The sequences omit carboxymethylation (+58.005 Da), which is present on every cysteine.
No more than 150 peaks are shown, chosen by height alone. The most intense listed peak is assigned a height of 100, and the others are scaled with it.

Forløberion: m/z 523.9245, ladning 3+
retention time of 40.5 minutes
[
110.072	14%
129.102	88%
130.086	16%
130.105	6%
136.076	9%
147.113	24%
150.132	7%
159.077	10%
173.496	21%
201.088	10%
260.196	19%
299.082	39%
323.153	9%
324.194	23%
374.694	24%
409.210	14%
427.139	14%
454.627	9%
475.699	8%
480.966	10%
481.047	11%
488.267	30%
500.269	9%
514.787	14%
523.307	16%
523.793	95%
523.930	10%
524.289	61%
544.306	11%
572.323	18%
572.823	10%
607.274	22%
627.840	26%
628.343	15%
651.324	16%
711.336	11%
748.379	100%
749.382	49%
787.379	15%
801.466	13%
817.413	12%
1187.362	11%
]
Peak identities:
- y4, 488.267
- y5, 651.324
- y6, 748.379
- y6++, 374.694
- y10++, 572.323
- b2, 299.082
- b3, 427.139
- y11-NH3++, 627.840
- prec+++, 523.930
- immonium H, 110.072
- immonium Y, 136.076
- y10++ 13C, 572.823
- y11-NH3++ 13C, 628.343
- y6 13C, 749.382
Top candidate: CHQGPIKPYQQGR 90%
Calculated mass: 1568.7518 Da
Precursor error: -0.1 ppm
Bonds covered: 5 of 12
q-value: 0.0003
Source protein: Nuclear pore complex protein Nup153 (NUP153, P49790)
Protein's organism: Homo sapiens
Neutral mass: 1568.752 Da
Order taken from the database: C1-H2, G4-K7, Q10-R13

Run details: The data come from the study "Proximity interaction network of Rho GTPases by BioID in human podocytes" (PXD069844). The sample derives from Homo sapiens. Sample details: material: immortalized podocytes, streptavidin pulldown; treatment: BioID bait Rac1; genotype: wild type. Peptides were generated by digestion with trypsin. Data acquired on Orbitrap Fusion.